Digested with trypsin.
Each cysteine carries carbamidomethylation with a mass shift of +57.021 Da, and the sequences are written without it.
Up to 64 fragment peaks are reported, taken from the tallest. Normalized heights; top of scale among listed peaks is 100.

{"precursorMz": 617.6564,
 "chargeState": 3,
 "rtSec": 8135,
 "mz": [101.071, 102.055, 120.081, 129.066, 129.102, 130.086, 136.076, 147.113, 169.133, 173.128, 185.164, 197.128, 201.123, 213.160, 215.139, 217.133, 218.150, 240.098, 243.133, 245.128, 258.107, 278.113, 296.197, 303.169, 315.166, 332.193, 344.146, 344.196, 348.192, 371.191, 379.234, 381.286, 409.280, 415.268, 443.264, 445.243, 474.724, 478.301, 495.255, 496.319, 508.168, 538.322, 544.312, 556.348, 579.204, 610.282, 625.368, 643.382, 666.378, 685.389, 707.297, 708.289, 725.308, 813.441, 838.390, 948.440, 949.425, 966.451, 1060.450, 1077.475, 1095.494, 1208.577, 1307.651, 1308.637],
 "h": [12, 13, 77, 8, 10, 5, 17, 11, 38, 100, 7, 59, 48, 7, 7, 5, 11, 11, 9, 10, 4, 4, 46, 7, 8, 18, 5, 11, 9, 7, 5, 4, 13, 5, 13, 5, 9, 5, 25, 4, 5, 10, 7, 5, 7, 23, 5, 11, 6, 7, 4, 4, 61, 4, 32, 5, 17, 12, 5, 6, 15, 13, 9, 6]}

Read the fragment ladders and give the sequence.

The precursor sits at m/z 617.6564 with charge 3+, so the neutral mass is 1849.947 Da.

y series, reading in from the C-terminus, initial value water plus a proton (19.018):
y1 147.113: +128.095 = K
y2 218.150: +71.037 = A
y3 332.193: +114.043 = N
y4 495.255: +163.062 = Y
y5 610.282: +115.027 = D
y6 725.308: +115.026 = D
y7 838.390: +113.082 = L/I
y8 966.451: +128.061 = Q
y9 1095.494: +129.043 = E
y10 1208.577: +113.083 = L/I
y11 1307.651: +99.074 = V
MH+ - last y ion: 543.30 = an unread stretch

Start at 1.007 (a proton) and follow the b series from the N-terminus:
b2 201.123: +200.116 = a gap (could be L/I + S, or T + V, in either order)
b3 348.192: +147.069 = F
b4 445.243: +97.051 = P
b5 544.312: +99.069 = V
b6 643.382: +99.070 = V

Putting the steps together: {200.116}FPVVLEQLDDYNAK. This is not a full sequence. Leu and Ile weigh the same, so both are written L.

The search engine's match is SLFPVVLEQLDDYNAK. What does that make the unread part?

200.116: SL, 200.116 by calculation
The whole peptide comes to 1849.946 Da, against 1849.947 measured.

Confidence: 0.99
What each peak is: 101.071 (immonium Q); 102.055 (immonium E); 120.081 (immonium F); 129.102 (y1-H2O); 130.086 (y1-NH3); 136.076 (immonium Y); 147.113 (y1); 169.133 (int(PV-CO)); 173.128 (a2); 185.164 (int(VL-CO)); 197.128 (int(PV)); 201.123 (b2); 213.160 (int(VL)); 215.139 (int(LE-CO)); 217.133 (int(FP-CO)); 218.150 (y2); 240.098 (int(EQ-H2O)); 243.133 (int(LE)); 245.128 (int(FP)); 258.107 (int(EQ)); 278.113 (int(YN)); 296.197 (int(PVV)); 315.166 (y3-NH3); 332.193 (y3); 344.146 (int(LDD)); 344.196 (int(FPV)); 348.192 (b3); 371.191 (int(LEQ)); 409.280 (int(PVVL)); 443.264 (int(FPVV)); 445.243 (b4); 474.724 (y8-H2O^2); 495.255 (y4); 508.168 (int(DDYN)); 538.322 (int(PVVLE)); 544.312 (b5); 610.282 (y5); 625.368 (b6-H2O); 643.382 (b6); 666.378 (int(PVVLEQ)); 707.297 (y6-H2O); 708.289 (y6-NH3); 725.308 (y6); 838.390 (y7); 948.440 (y8-H2O); 949.425 (y8-NH3); 966.451 (y8); 1077.475 (y9-H2O); 1095.494 (y9); 1208.577 (y10); 1307.651 (y11)